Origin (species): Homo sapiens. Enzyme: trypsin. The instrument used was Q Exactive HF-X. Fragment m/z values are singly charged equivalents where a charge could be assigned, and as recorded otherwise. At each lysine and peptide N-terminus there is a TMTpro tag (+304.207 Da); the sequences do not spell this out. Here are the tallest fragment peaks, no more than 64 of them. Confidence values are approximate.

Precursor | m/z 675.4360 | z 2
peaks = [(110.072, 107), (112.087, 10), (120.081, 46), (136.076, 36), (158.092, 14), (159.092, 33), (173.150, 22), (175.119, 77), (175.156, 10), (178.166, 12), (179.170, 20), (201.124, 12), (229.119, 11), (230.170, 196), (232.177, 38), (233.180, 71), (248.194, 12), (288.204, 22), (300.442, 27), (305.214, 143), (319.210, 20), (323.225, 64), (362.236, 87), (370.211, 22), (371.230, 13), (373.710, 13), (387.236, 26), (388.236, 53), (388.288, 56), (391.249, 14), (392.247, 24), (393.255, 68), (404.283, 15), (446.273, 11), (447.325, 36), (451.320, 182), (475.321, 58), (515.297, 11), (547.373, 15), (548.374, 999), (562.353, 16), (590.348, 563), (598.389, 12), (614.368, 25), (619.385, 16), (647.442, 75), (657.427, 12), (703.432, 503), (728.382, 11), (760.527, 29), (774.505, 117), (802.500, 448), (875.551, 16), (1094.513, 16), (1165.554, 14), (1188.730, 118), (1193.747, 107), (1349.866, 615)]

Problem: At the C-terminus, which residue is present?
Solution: Lysine [K].

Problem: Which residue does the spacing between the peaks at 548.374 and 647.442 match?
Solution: Here the gap is 99.068, a match for valine (V) with its residue mass of 99.068.

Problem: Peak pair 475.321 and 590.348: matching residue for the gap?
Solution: Difference 115.027, in line with aspartate (D) (residue mass 115.027).

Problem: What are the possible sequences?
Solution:
#1 AVDIVPK	0.90

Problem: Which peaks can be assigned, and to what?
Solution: 201.12 is internal DI-CO, 229.12 is internal DI, 305.21 is whole tag, 447.33 is a2, 451.32 is y1, 475.32 is b2, 548.37 is y2, 562.35 is a3, 590.35 is b3, 647.44 is y3, 703.43 is b4, 760.53 is y4, 774.51 is a5, 802.50 is b5, 875.55 is y5, 1349.87 is parent